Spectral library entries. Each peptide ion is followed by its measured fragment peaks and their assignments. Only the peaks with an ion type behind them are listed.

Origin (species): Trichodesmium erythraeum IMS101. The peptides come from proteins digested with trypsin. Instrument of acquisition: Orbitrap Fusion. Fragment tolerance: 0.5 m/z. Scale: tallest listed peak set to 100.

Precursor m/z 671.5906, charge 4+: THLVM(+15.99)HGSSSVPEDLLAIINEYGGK
239.02 17 b(2)
261.09 21 y(3)
424.13 52 y(4)
527.12 23 b(10)++
553.20 21 y(5)
576.64 37 b(11)++
667.21 52 y(6)
747.74 100 b(14)++
780.26 73 y(7)
803.81 28 b(15)++
893.40 38 y(8)
896.37 21 b(17)++
964.44 43 y(9)
1134.40 36 b(11)-H2O
1152.44 80 b(11)
1153.41 48 b(11) isotope
Confidence: very strong

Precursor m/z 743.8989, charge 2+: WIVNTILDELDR
175.02 17 y(1)
272.13 100 a(2)
283.05 5 b(2)-NH3
300.03 24 b(2)
403.11 5 y(3)
437.08 4 y(7)++
532.16 31 y(4)
533.18 6 y(4) isotope
597.34 4 b(5)-NH3
630.26 5 y(5)-NH3
647.18 16 y(5)
760.25 31 y(6)
761.31 5 y(6) isotope
873.37 10 y(7)
974.41 11 y(8)
1071.40 9 y(9)-NH3
1072.46 6 y(9)-NH3 isotope
1088.43 35 y(9)
1089.45 19 y(9) isotope
1170.51 9 y(10)-NH3
1187.50 53 y(10)
1300.59 9 y(11)
Confidence: very strong

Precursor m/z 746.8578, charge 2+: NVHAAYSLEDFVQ
136.04 40 imm Y
146.97 100 y(1)
246.07 32 y(2)
333.11 24 b(3)-H2O
351.14 37 b(3)
422.07 51 b(4)
493.07 46 b(5)
656.20 42 b(6)
725.29 31 b(7)-H2O
743.26 66 b(7)
838.33 31 b(8)-H2O
1100.40 41 b(10)
Confidence: very strong

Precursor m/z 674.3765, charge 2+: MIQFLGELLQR
175.03 12 y(1)
217.08 45 a(2)
245.06 9 b(2)
286.13 7 y(2)-NH3
303.13 6 y(2)
373.10 25 b(3)
374.07 5 b(3) isotope
399.18 5 y(3)-NH3
416.17 11 y(3)
520.18 8 b(4)
529.24 22 y(4)
530.26 6 y(4) isotope
543.19 21 y(9)-H2O++
658.30 10 y(5)
715.34 100 y(6)
716.29 25 y(6) isotope
828.43 58 y(7)
829.39 18 y(7) isotope
975.44 68 y(8)
976.49 23 y(8) isotope
1085.50 8 y(9)-H2O
1086.44 12 y(9)-NH3
1087.52 7 y(9)-NH3 isotope
1103.50 38 y(9)
1104.54 20 y(9) isotope
Confidence: very strong